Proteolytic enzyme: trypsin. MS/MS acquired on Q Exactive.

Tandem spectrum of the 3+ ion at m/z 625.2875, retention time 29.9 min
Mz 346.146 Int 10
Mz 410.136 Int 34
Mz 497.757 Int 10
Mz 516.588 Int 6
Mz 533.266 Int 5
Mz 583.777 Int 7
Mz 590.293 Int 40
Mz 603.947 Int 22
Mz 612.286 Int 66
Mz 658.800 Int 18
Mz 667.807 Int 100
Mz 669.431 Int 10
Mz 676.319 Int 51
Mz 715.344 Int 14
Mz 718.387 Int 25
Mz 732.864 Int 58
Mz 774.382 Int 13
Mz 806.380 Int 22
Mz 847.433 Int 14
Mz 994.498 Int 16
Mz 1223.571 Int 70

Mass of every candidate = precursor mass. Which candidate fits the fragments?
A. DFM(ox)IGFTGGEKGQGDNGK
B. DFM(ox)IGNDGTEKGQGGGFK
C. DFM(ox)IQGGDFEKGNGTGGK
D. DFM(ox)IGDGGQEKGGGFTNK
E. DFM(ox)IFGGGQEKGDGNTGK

Best fit: C
The b and y ion matches total 4 for A, 5 for B, 13 for C, 6 for D and 4 for E.

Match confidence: secure
Assignments: 533.266 is y6, 590.293 is y7, 718.387 is y8, 847.433 is y9, 994.498 is y10, 497.757 is y10^2+, 583.777 is y12^2+, 1223.571 is y13, 612.286 is y13^2+, 676.319 is y14^2+, 732.864 is y15^2+, 806.380 is y16^2+, 410.136 is b3, 667.807 is y14-NH3^2+, 774.382 is y16-CH4SO^2+